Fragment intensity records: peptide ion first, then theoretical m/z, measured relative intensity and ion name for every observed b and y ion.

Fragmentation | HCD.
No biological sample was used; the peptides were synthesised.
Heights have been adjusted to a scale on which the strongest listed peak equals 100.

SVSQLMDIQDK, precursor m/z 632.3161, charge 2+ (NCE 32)
147.11 ... 7.4 y1+ | 187.11 ... 60.8 b2+ | 262.14 ... 16.6 y2+
274.14 ... 8.2 b3+ | 375.18 ... 1.6 y6++ | 390.20 ... 25.4 y3+
402.20 ... 5.6 b4+ | 503.28 ... 35.1 y4+ | 515.28 ... 4.9 b5+
618.31 ... 43.7 y5+ | 749.35 ... 88.1 y6+ | 862.43 ... 100.0 y7+
990.49 ... 12.0 y8+ | 1077.52 ... 96.7 y9+

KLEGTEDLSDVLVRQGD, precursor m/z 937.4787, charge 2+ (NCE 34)
134.04 ... 2.3 y1+ | 242.19 ... 26.3 b2+ | 319.12 ... 5.8 y3+
371.23 ... 33.3 b3+ | 428.25 ... 7.5 b4+ | 475.23 ... 54.4 y4+
529.30 ... 9.4 b5+ | 544.76 ... 1.7 b10++ | 574.29 ... 33.5 y5+
658.34 ... 10.1 b6+ | 687.38 ... 46.1 y6+ | 773.37 ... 24.3 b7+
778.42 ... 6.0 b14++ | 786.45 ... 100.0 y7+ | 842.45 ... 3.9 b15++
870.96 ... 3.5 b16++ | 886.45 ... 7.3 b8+ | 901.47 ... 34.6 y8+
973.48 ... 2.5 b9+ | 988.51 ... 79.3 y9+ | 1088.51 ... 11.3 b10+
1101.59 ... 77.7 y10+ | 1187.58 ... 5.7 b11+ | 1216.62 ... 43.0 y11+
1300.66 ... 4.6 b12+ | 1345.66 ... 22.5 y12+ | 1446.71 ... 7.5 y13+
1503.73 ... 18.2 y14+ | 1632.77 ... 3.9 y15+

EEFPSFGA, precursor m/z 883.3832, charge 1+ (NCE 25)
259.09 ... 4.9 b2+ | 294.14 ... 7.7 y3+ | 381.18 ... 1.6 y4+
406.16 ... 5.1 b3+ | 478.23 ... 100.0 y5+ | 503.21 ... 0.7 b4+
590.25 ... 6.2 b5+ | 625.30 ... 27.9 y6+ | 737.31 ... 11.9 b6+
794.34 ... 3.7 b7+

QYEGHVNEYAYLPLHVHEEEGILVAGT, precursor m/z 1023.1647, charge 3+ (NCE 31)
120.07 ... 18.8 y1+ | 177.09 ... 18.5 y2+ | 248.12 ... 17.3 y3+
347.19 ... 30.8 y4+ | 460.28 ... 12.5 y5+ | 560.74 ... 11.1 b9++
596.26 ... 62.3 b10++ | 615.25 ... 11.7 b5+ | 677.79 ... 49.6 b11++
714.32 ... 32.9 b6+ | 734.33 ... 31.1 b12++ | 1090.51 ... 12.2 b18++
1191.51 ... 35.0 b10+ | 1219.56 ... 15.0 b20++ | 1248.07 ... 100.0 b21++
1304.61 ... 94.8 b22++ | 1354.57 ... 15.5 b11+ | 1361.15 ... 52.4 b23++
1467.65 ... 39.8 b12+

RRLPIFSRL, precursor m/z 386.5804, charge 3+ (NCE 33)
132.10 ... 8.5 y1+ | 157.11 ... 29.8 b2++ | 213.65 ... 5.4 b3++
262.18 ... 2.0 b4++ | 288.20 ... 2.0 y2+ | 313.21 ... 5.3 b2+
318.72 ... 7.0 b5++ | 366.72 ... 2.8 y6++ | 375.24 ... 20.6 y3+
392.25 ... 10.7 b6++ | 435.77 ... 8.4 b7++ | 501.32 ... 1.5 y8++
522.30 ... 100.0 y4+ | 635.39 ... 19.8 y5+ | 732.44 ... 26.4 y6+
783.50 ... 1.9 b6+ | 845.52 ... 3.3 y7+

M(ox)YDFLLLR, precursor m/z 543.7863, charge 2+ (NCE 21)
175.12 ... 26.7 y1+ | 288.20 ... 36.3 y2+ | 311.11 ... 38.6 b2+
401.29 ... 41.8 y3+ | 426.13 ... 27.6 b3+ | 514.37 ... 32.8 y4+
573.20 ... 15.9 b4+ | 661.44 ... 44.3 y5+ | 686.29 ... 10.5 b5+
776.47 ... 100.0 y6+ | 799.37 ... 12.6 b6+ | 912.45 ... 9.4 b7+
939.53 ... 19.2 y7+

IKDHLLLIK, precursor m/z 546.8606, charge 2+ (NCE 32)
147.11 ... 91.8 y1+ | 242.19 ... 19.8 b2+ | 260.20 ... 32.9 y2+
304.18 ... 1.6 b5++ | 357.21 ... 14.5 b3+ | 360.72 ... 12.0 b6++
368.76 ... 5.6 y6++ | 373.28 ... 14.6 y3+ | 417.27 ... 26.0 b7++
426.27 ... 15.4 y7++ | 473.81 ... 7.9 b8++ | 486.36 ... 21.7 y4+
490.32 ... 93.3 y8++ | 494.27 ... 11.3 b4+ | 599.45 ... 17.5 y5+
607.36 ... 20.1 b5+ | 720.44 ... 44.2 b6+ | 736.51 ... 33.0 y6+
833.52 ... 73.1 b7+ | 851.53 ... 100.0 y7+ | 946.61 ... 18.6 b8+
979.63 ... 19.3 y8+

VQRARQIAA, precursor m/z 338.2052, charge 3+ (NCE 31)
161.09 ... 7.8 y2+ | 228.13 ... 2.9 b2+ | 306.19 ... 77.0 b5++
370.22 ... 100.0 b6++ | 384.24 ... 5.4 b3+ | 426.76 ... 17.7 b7++
457.27 ... 11.5 y8++ | 462.28 ... 3.0 b8++ | 611.37 ... 8.0 b5+
852.52 ... 2.9 b7+

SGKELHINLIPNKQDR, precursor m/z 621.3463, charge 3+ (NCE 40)
137.08 ... 0.3 b3++ | 145.06 ... 3.4 b2+ | 175.12 ... 32.1 y1+
273.16 ... 3.1 b3+ | 273.65 ... 0.5 y4++ | 290.15 ... 1.8 y2+
326.67 ... 22.0 b6++ | 330.67 ... 1.7 y5++ | 379.20 ... 10.0 y6++
383.22 ... 10.5 b7++ | 402.20 ... 8.5 b4+ | 418.20 ... 6.8 y3+
435.74 ... 0.5 y7++ | 440.24 ... 46.4 b8++ | 496.78 ... 6.6 b9++
515.28 ... 6.3 b5+ | 546.30 ... 9.5 y4+ | 652.34 ... 27.2 b6+
660.34 ... 14.3 y5+ | 674.38 ... 0.9 y11++ | 757.40 ... 100.0 y6+
765.43 ... 7.6 b7+ | 844.46 ... 0.7 b15++ | 870.48 ... 6.0 y7+
879.47 ... 8.9 b8+ | 983.56 ... 2.8 y8+ | 992.55 ... 5.1 b9+
1097.61 ... 6.9 y9+ | 1105.64 ... 0.6 b10+ | 1210.69 ... 2.5 y10+

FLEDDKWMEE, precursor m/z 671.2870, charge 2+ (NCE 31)
148.06 ... 44.7 y1+ | 261.16 ... 100.0 b2+ | 277.10 ... 19.8 y2+
390.20 ... 10.7 b3+ | 408.14 ... 6.3 y3+ | 505.23 ... 6.1 b4+
594.22 ... 7.8 y4+ | 620.26 ... 8.3 b5+ | 722.32 ... 14.7 y5+
748.35 ... 6.5 b6+ | 837.34 ... 25.2 y6+ | 952.37 ... 40.7 y7+
1065.47 ... 23.3 b8+ | 1081.41 ... 98.9 y8+ | 1194.50 ... 27.1 y9+
1194.51 ... 27.1 b9+

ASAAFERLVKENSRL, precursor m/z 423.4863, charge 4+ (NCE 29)
132.10 ... 1.7 y1+ | 159.08 ... 41.1 b2+ | 230.11 ... 7.2 b3+
288.20 ... 0.9 y2+ | 372.23 ... 1.7 y9+++ | 373.71 ... 12.5 y6++
375.24 ... 4.7 y3+ | 415.24 ... 1.8 y10+++ | 423.25 ... 4.3 y7++
464.26 ... 19.5 y11+++ | 487.94 ... 59.3 y12+++ | 489.28 ... 17.5 y4+
511.62 ... 63.2 y13+++ | 540.63 ... 41.5 y14+++ | 557.84 ... 9.0 y9++
618.32 ... 32.6 y5+ | 622.36 ... 26.6 y10++ | 695.89 ... 92.8 y11++
731.41 ... 100.0 y12++ | 746.42 ... 20.5 y6+ | 766.93 ... 11.8 y13++
845.48 ... 3.4 y7+ | 958.57 ... 1.0 y8+

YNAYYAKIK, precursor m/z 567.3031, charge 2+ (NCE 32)
147.11 ... 16.1 y1+ | 260.20 ... 14.5 y2+ | 278.11 ... 100.0 b2+
349.15 ... 46.3 b3+ | 388.29 ... 16.2 y3+ | 393.23 ... 2.9 y6++
428.75 ... 5.8 y7++ | 459.33 ... 27.8 y4+ | 485.77 ... 11.9 y8++
512.21 ... 6.6 b4+ | 622.39 ... 66.8 y5+ | 746.31 ... 0.8 b6+
785.46 ... 57.9 y6+ | 856.49 ... 86.9 y7+ | 970.54 ... 36.4 y8+
987.49 ... 3.0 b8+

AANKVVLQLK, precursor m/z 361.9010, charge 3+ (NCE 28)
143.08 ... 33.0 b2+ | 147.11 ... 33.8 y1+ | 242.65 ... 1.5 b5++
251.17 ... 3.8 y4++ | 257.12 ... 8.7 b3+ | 260.20 ... 58.6 y2+
292.18 ... 0.6 b6++ | 300.71 ... 1.4 y5++ | 385.22 ... 23.6 b4+
388.26 ... 34.5 y3+ | 414.29 ... 25.4 y7++ | 471.31 ... 27.4 y8++
484.29 ... 68.3 b5+ | 501.34 ... 100.0 y4+ | 506.83 ... 32.2 y9++
583.36 ... 22.7 b6+ | 600.41 ... 93.6 y5+ | 696.44 ... 2.3 b7+
699.48 ... 68.0 y6+ | 827.57 ... 11.1 y7+ | 941.61 ... 0.7 y8+

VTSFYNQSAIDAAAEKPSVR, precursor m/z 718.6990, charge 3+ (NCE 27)
175.12 ... 16.1 y1+ | 201.12 ... 52.9 b2+ | 458.27 ... 19.2 y4+
464.76 ... 8.2 y9++ | 522.28 ... 13.7 y10++ | 578.82 ... 17.4 y11++
586.37 ... 9.5 y5+ | 614.34 ... 27.9 y12++ | 657.85 ... 51.1 y13++
715.41 ... 7.7 y6+ | 721.88 ... 42.3 y14++ | 778.90 ... 94.0 y15++
786.45 ... 9.3 y7+ | 860.44 ... 100.0 y16++ | 928.52 ... 8.6 y9+
933.97 ... 40.1 y17++ | 977.49 ... 96.2 y18++ | 1028.01 ... 11.2 y19++
1043.55 ... 17.9 y10+ | 1156.63 ... 12.1 y11+